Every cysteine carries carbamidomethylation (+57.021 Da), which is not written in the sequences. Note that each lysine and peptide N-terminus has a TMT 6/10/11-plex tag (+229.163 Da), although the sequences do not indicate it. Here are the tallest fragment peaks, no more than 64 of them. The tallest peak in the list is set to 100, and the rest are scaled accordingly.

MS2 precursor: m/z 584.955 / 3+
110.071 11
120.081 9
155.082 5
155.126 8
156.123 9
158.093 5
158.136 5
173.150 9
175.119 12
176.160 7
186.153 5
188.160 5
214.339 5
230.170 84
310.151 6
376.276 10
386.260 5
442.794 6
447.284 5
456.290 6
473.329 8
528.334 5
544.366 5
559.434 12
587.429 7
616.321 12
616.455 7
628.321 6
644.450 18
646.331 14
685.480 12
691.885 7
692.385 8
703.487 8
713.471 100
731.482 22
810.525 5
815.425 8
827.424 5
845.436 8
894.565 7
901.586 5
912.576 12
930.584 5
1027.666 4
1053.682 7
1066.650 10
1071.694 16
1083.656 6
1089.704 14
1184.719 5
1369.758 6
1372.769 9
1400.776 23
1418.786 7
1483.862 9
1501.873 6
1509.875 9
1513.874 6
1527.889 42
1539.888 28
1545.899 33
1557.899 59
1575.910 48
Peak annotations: 175.12 y1 | 587.43 b1 | 644.45 b2 | 731.48 b3 | 158.09 y1-NH3 | 646.33 y6-H3PO4 | 713.47 b3-H2O | 810.53 b4-H2O | 456.29 b5-H3PO4++ | 559.43 a1 | 616.46 a2 | 703.49 a3 | 120.08 immonium F | 230.17 whole tag
Proposed sequence: KGSPT(ph)PGFS(ph)TR - uncertain; or KGSPT(ph)PGFST(ph)R - uncertain
The doubt is over which residue is modified.
Protein: Protein FAM83H (FAM83H, Q6ZRV2); Protein positions: 879-889; Observed mass: 1751.843 Da

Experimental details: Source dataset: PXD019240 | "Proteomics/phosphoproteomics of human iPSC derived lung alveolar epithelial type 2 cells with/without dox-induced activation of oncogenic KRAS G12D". The specimen is from Homo sapiens. Sample conditions: strain: iPSC line with NKX2-1 GFP and SFTPC tdTomato reporters; material: iPSC-derived alveolar epithelial type 2 cells; genotype: doxycycline-inducible KRAS G12D in AAVS1; extract: phosphopeptide enrichment; tmt mix: doxycycline vs vehicle. The protein sample was treated with trypsin for digestion. Data acquired on Q Exactive HF-X. Note that fragments of known charge are reported as if singly charged.